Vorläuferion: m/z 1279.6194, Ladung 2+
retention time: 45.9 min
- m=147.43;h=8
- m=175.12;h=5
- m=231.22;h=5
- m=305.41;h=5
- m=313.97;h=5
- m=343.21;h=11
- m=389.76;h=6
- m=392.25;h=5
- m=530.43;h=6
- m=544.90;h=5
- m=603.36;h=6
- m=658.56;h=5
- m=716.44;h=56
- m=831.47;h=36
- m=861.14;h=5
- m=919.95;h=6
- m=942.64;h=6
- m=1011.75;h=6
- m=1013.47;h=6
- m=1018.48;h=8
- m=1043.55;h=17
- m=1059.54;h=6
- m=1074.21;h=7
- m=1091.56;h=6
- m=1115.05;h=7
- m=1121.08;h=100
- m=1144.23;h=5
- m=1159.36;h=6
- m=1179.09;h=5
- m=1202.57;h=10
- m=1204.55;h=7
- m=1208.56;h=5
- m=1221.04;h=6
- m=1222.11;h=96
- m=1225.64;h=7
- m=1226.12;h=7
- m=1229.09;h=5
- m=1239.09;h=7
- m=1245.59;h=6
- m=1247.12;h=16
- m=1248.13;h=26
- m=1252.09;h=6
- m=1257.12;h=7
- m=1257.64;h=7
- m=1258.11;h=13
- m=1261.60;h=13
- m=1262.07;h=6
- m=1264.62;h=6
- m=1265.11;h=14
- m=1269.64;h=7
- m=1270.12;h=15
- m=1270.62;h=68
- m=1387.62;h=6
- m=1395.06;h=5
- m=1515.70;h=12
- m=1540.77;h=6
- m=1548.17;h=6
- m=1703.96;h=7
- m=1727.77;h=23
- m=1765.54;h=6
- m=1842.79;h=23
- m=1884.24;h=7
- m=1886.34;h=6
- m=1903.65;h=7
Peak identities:
y1	175.12
y3	343.21
y5	603.36
y6	716.44
y7	831.47
y9	1043.55
y11	1269.64
y14	1540.77
y21(2+)	1121.08
y23(2+)	1222.11
b10	1018.48
b12	1202.57
b15	1515.70
b17	1727.77
b18	1842.79
parent-H2O(2+)	1270.62
Peptide matches:
#1 DSDASLVSSRPSSPEPDDLFLPAR [90%]
Explained intensity: 58%
Bond coverage: 11 of 23
Precursor neutral mass: 2557.224 Da

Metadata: Recorded for this sample: run type: standard. The data were collected using HCD fragmentation. Material: synthetic peptides.